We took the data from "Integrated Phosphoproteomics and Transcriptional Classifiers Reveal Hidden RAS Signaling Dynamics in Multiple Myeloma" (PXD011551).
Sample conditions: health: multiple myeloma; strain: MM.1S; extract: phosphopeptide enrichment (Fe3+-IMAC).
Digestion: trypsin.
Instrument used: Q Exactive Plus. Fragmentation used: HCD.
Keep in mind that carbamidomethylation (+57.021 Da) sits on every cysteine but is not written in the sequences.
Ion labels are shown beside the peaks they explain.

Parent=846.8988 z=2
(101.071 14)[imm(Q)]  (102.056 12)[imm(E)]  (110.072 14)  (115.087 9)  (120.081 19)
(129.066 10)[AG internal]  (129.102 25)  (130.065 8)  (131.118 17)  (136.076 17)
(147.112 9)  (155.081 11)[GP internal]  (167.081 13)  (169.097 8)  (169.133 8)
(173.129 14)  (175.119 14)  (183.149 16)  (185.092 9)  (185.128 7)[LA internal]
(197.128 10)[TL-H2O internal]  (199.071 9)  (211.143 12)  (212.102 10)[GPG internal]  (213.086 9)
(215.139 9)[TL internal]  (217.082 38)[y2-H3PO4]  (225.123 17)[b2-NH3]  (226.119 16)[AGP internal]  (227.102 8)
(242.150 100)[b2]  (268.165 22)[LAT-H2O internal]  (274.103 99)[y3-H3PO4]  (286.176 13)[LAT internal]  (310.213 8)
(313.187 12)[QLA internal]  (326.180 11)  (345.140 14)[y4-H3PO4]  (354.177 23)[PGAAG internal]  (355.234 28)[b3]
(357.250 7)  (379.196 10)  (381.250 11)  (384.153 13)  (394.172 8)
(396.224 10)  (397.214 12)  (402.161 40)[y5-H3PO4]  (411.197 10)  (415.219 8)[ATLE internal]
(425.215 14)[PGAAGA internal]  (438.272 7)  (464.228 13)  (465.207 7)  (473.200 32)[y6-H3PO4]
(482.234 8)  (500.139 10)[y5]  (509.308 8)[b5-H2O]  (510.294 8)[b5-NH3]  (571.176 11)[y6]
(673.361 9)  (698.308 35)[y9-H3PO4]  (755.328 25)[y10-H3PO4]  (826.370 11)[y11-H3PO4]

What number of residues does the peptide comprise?
Its length is 18 residues.

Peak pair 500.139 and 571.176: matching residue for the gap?
They sit 71.037 apart, and that matches alanine (A) (residue mass 71.037).

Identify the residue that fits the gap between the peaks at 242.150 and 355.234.
Subtraction gives 113.084, which matches the residue mass of leucine or isoleucine (L/I) (113.084).

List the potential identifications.
LQLATLEAGPGAAGAGS(ph)E
Est. probability: 99%

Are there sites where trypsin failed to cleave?
Count: 0.

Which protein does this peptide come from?
Transmembrane protein 238 (TMEM238, C9JI98), residues 159 to 176.

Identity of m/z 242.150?
You are looking at b2 at m/z 242.150, which corresponds to the first 2 residues (LQ), charge 1+.